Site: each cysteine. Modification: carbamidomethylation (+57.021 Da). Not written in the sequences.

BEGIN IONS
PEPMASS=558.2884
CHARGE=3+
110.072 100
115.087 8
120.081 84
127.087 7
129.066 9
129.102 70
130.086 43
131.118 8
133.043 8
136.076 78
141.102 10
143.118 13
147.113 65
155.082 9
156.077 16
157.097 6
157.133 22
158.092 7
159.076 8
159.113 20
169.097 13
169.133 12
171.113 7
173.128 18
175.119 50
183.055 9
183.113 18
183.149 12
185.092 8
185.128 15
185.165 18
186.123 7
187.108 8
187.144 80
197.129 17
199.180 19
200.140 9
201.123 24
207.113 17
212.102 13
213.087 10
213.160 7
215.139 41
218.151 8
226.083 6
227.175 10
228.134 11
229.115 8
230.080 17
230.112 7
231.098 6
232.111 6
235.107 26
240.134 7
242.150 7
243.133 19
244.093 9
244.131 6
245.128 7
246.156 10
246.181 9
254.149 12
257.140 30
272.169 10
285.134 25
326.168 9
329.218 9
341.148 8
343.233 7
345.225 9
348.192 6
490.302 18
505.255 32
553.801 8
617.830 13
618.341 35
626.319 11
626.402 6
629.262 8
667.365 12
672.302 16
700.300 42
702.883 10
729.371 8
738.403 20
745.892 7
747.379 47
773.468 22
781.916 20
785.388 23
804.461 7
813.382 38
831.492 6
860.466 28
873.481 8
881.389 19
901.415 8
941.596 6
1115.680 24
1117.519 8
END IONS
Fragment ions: y1 = 175.12 | y2 = 246.16 | y3 = 345.23 | y4 = 505.26 | y5 = 618.34 | y6 = 747.38 | y7 = 860.47 | b2 = 230.08 | b5 = 629.26 | b6 = 700.30 | b7 = 813.38 | y1-NH3 = 158.09 | y6-H2O = 729.37 | a6 = 672.30 | a7 = 785.39 | C(cam) immonium = 133.04
Candidates:
1. NDRDQALIEICVAR	secure
Elemental formula: C68H117N23O24S | Error: +4.2 ppm | Observed mass: 1671.843 Da

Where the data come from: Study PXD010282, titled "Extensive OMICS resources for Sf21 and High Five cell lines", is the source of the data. Organisms in this study: Spodoptera frugiperda and Trichoplusia ni. The sample: strain: Sf21; material: cells; extract: tryptic peptides, high pH reversed-phase prefractionated; method: MaxQuant Andromeda peak list, HCD FTMS. Digestion enzyme: trypsin. These are deconvoluted peaks, so an ion of higher charge, the precursor included, can appear at its 1+ m/z.